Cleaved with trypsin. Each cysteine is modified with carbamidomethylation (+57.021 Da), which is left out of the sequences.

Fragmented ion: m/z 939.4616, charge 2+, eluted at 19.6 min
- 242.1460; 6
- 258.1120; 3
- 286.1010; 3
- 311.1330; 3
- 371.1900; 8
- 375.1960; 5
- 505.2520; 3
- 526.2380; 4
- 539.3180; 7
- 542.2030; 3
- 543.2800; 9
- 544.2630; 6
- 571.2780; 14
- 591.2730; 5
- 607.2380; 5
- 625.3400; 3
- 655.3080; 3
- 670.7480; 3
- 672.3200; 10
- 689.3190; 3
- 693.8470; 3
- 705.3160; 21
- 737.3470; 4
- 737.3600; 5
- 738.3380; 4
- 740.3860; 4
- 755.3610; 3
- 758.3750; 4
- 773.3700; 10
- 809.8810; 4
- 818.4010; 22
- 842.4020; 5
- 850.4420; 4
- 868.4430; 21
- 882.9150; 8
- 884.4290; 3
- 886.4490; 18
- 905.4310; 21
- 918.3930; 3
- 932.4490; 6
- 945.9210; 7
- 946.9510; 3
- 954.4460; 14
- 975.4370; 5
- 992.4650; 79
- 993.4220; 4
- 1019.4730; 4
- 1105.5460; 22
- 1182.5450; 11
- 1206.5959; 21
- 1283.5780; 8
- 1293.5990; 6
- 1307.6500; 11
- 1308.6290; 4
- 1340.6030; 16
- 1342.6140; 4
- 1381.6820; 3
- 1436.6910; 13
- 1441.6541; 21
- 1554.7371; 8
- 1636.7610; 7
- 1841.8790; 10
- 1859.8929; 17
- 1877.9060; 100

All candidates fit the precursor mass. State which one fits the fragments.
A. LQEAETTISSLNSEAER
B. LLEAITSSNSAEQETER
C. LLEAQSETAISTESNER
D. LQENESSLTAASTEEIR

Pick A, LQEAETTISSLNSEAER. The b and y ions that match come to 18 for A, 1 for B, 1 for C and 4 for D.

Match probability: 0.99
What each peak is: y3 375.1960, y5 591.2730, y6 705.3160, y7 818.4010, y8 905.4310, y9 992.4650, y10 1105.5460, y11 1206.5959, y12 1307.6500, y13 1436.6910, y15 1636.7610, y16++ 882.9150, b2 242.1460, b3 371.1900, b5 571.2780, b6 672.3200, b7 773.3700, b8 886.4490, y9-NH3 975.4370, y15-H2O++ 809.8810, b7-H2O 755.3610, b8-H2O 868.4430, a5 543.2800, precursor 1877.9060